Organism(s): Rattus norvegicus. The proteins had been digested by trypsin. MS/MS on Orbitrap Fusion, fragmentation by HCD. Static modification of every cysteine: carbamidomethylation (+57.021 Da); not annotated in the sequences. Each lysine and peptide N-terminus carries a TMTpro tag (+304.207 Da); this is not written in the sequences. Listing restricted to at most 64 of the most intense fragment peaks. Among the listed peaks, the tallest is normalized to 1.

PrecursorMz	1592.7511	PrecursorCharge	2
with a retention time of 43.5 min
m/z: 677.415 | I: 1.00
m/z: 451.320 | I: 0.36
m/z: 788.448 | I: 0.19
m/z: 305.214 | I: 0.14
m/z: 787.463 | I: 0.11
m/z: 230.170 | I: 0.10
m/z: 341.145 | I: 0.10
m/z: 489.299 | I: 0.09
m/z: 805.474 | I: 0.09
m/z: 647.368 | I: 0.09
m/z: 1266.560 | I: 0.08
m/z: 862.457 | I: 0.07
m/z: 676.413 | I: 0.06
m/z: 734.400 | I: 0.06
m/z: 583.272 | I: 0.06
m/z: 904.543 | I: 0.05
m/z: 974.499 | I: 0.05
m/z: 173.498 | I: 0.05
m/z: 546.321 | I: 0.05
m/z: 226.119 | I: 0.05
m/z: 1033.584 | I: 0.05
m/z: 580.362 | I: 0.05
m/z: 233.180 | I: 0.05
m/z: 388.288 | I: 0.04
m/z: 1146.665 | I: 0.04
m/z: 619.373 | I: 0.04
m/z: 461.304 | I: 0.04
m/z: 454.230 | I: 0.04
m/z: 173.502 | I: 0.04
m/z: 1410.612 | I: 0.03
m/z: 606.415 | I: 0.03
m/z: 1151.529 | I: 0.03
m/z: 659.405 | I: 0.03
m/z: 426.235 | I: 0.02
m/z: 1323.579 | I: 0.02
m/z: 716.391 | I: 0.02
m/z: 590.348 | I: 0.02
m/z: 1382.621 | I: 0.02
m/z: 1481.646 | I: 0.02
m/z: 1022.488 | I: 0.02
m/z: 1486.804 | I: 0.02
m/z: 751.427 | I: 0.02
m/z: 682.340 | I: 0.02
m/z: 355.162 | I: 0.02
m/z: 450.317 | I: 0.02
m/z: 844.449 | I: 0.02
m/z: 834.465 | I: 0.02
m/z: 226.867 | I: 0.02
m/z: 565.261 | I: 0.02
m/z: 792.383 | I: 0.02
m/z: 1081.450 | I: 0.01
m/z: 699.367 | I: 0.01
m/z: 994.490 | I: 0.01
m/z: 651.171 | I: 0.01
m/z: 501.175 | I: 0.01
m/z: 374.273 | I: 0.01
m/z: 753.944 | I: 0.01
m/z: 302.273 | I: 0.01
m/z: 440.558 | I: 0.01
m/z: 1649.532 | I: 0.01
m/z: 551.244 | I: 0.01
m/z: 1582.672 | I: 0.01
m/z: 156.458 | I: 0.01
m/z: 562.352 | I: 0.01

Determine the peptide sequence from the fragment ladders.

With a charge of 2+, the precursor at m/z 1592.7511 amounts to 3183.488 Da as a neutral molecule.

Beginning at water plus a proton (19.018), read the y ions from the C-terminus:
y1 451.320: +432.302 = K(+304.21)
y2 580.362: +129.042 = E
y3 677.415: +97.053 = P
y4 805.474: +128.059 = Q
y5 904.543: +99.069 = V
y6 1033.584: +129.041 = E
y7 1146.665: +113.081 = L/I
y 1486.804: +340.139 = residues not identified by this step
Subtract the last y ion from the whole peptide (MH+): 1697.69 = residues not identified by this step

b ladder (N-terminus first), start = proton (1.007):
b2 489.299: +488.292 = a mass that would fit P + S, after taking off the terminal +304.21
b3 546.321: +57.022 = G
b4 647.368: +101.047 = T
b5 734.400: +87.032 = S
b6 862.457: +128.057 = Q
b7 1022.488: +160.031 = C(+57.02)
b8 1151.529: +129.041 = E
b9 1266.560: +115.031 = D
b10 1323.579: +57.019 = G
b11 1410.612: +87.033 = S
b12 1481.646: +71.034 = A

From b 1481.646, y 1486.804 and the neutral mass: 217.05 = a mass that would fit C(+57.02) + G

Reading, N- to C-terminus: [488.292]GTSQCEDGSA[217.05][340.139]LEVQPEK (unresolved stretches are given as masses). Any L could be I.

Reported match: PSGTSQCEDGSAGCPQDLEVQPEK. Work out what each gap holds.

- [TMTpro]-PS: calculated 488.292, observed 488.292
- GC[Carbamidomethyl]: calculated 217.052, observed 217.05
- PQD: calculated 340.138, observed 340.139
Calculated mass 3183.495 Da; observed 3183.488 Da.

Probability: 99%
Interpreted peaks:
451.320	y1
580.362	y2
677.415	y3
805.474	y4
904.543	y5
1033.584	y6
1146.665	y7
1486.804	y10
489.299	b2
546.321	b3
647.368	b4
734.400	b5
862.457	b6
1022.488	b7
1151.529	b8
1266.560	b9
1323.579	b10
1410.612	b11
1481.646	b12
562.352	y2-H2O
659.405	y3-H2O
787.463	y4-H2O
788.448	y4-NH3
716.391	b5-H2O
844.449	b6-H2O
374.273	a1
461.304	a2
619.373	a4
834.465	a6
994.490	a7
1382.621	a11
226.119	internal PQ
341.145	internal PQD
355.162	internal QPE
454.230	internal PQDL
501.175	internal CPQD
583.272	internal PQDLE
682.340	internal PQDLEV
305.214	cleaved tag